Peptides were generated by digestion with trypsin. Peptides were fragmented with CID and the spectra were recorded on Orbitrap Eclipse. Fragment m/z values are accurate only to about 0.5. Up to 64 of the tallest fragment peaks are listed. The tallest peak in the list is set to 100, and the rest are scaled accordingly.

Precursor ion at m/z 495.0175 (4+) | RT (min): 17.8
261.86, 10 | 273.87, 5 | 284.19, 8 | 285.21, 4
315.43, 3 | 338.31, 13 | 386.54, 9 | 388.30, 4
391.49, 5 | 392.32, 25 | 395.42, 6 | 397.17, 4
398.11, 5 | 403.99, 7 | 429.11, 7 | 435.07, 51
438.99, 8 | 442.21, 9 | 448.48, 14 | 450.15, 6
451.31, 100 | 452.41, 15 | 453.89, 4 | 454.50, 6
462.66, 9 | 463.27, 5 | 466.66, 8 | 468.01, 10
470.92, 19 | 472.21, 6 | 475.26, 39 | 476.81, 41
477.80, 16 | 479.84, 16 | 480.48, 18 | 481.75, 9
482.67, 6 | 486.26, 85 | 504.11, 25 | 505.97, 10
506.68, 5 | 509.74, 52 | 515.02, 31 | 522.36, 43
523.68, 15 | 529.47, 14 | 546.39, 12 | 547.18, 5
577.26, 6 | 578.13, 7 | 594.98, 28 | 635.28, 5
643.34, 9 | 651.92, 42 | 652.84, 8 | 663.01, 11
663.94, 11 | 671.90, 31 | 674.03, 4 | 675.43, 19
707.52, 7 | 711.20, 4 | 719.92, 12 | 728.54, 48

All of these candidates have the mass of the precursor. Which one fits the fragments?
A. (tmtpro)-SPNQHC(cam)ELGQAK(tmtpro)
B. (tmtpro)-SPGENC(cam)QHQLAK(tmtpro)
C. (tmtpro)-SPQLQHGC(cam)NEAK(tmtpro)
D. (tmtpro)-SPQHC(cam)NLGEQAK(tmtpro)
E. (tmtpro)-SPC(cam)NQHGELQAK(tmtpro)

B, namely (tmtpro)-SPGENC(cam)QHQLAK(tmtpro). Matched b and y ion counts: 11 for A, 16 for B, 9 for C, 10 for D and 9 for E.

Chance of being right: 99%
Peak assignments: {"y2^2": 261.86, "b1": 392.32, "y8^3": 435.07, "y1": 451.31, "y1+i": 452.41, "b6^2": 475.26, "y6^2": 515.02, "y2": 522.36, "b3": 546.39, "y7^2": 594.98, "y8^2": 651.92, "b9-18^2": 663.01, "b9^2": 671.90, "b4": 675.43, "b10^2": 728.54}